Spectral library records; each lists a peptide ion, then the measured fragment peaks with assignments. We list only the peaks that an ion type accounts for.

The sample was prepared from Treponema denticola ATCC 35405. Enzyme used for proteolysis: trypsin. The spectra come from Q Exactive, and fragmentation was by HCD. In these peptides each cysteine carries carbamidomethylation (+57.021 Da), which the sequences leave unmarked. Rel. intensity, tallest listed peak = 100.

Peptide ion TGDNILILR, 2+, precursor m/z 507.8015
(131.0816, 29) "a2"
(159.0766, 35) "b2"
(175.1192, 58) "y1"
(256.0937, 12) "b3-H2O"
(271.1770, 26) "y2-NH3"
(274.1035, 19) "b3"
(288.2028, 21) "y2"
(388.1451, 12) "b4"
(401.2871, 37) "y3"
(514.3717, 100) "y4"
(627.4566, 28) "y5"
(741.4988, 26) "y6"
(856.5249, 23) "y7"
(913.5443, 19) "y8"
Match confidence: 0.99